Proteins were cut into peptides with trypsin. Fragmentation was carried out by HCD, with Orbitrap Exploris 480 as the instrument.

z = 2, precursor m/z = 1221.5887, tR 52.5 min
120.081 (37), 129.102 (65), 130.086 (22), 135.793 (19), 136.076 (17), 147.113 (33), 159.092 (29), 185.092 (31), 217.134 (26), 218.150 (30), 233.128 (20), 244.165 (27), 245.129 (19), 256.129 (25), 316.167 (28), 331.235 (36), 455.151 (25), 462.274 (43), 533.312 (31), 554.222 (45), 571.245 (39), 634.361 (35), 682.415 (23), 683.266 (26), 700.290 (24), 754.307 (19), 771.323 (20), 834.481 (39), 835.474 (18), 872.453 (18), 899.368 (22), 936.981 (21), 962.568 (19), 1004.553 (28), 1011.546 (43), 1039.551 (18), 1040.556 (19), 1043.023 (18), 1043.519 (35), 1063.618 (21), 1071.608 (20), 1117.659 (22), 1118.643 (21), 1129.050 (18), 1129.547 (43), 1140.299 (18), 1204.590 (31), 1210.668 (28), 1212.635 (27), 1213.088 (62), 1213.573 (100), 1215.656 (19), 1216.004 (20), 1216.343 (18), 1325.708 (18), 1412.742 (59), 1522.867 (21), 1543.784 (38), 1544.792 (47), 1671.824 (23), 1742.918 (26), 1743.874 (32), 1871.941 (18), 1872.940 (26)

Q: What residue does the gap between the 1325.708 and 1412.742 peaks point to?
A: Between the peaks lies a gap of 87.034, matching serine (S), for which the residue mass is 87.032.

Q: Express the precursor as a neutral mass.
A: Computed: 2441.163 Da. Method: (m/z − 1.00728) × 2.

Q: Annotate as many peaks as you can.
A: {"y1": 147.113, "y2": 218.150, "y3": 331.235, "y4": 462.274, "y5": 533.312, "y6": 634.361, "y8": 834.481, "y9": 962.568, "y10": 1063.618, "y11": 1210.668, "y12": 1325.708, "y13": 1412.742, "y14": 1543.784, "y15": 1671.824, "y17": 1871.941, "y19^2+": 1043.023, "y21^2+": 1129.050, "b6": 571.245, "b7": 700.290, "b8": 771.323, "y1-H2O": 129.102, "y1-NH3": 130.086, "b5-NH3": 455.151, "b6-NH3": 554.222, "b7-NH3": 683.266, "b8-NH3": 754.307, "precursor-NH3^2+": 1213.088, "int ML": 245.129, "int AML": 316.167, "F immonium": 120.081, "y19^2+ iso1": 1043.519, "y21^2+ iso1": 1129.547, "y14 iso1": 1544.792, "y17 iso1": 1872.940}

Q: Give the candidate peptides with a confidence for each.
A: GQGDNVEAQMSDFTKSLTAMLAK
Confidence: 0.99